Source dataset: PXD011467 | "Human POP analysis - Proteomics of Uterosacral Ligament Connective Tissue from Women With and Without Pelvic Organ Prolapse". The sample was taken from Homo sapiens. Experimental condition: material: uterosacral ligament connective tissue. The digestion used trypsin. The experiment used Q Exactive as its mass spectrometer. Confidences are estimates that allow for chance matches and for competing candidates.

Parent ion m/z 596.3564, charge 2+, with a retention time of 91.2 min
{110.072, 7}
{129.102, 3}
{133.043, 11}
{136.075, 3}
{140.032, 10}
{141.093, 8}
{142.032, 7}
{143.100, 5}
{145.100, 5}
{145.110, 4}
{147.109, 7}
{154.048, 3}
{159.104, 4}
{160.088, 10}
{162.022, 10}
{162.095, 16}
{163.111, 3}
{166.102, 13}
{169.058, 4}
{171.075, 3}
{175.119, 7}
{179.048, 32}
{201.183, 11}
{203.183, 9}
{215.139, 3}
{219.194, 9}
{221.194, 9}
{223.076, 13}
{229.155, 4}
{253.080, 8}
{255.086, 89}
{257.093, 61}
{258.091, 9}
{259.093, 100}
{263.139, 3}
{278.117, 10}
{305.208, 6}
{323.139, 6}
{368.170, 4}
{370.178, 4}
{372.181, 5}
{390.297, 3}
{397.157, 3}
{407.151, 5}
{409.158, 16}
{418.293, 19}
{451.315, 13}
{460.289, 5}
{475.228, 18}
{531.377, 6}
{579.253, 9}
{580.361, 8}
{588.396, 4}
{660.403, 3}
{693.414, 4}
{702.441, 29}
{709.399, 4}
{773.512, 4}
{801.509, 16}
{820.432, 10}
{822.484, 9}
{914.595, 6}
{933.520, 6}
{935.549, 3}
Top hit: [iTRAQ8plex]-LLGNVLVC[Carbamidomethyl]
Estimated probability: 99%
Modifications: an iTRAQ 8-plex tag on the N-terminus and carbamidomethylation on C8; Molecular formula: C46[13C]7H94N13[15N]O14S; Monoisotopic mass: 1190.7000 Da; Matched intensity: 20%; Bonds covered: 7 of 7; Termini: one end was not made by the enzyme
Peaks accounted for:
179.048  y1
702.441  b4
418.293  b1
801.509  b5
133.043  immonium C(cam)
278.117  y2
305.208  cleaved tag
914.595  b6
531.377  b2
773.512  a5
588.396  b3
390.297  a1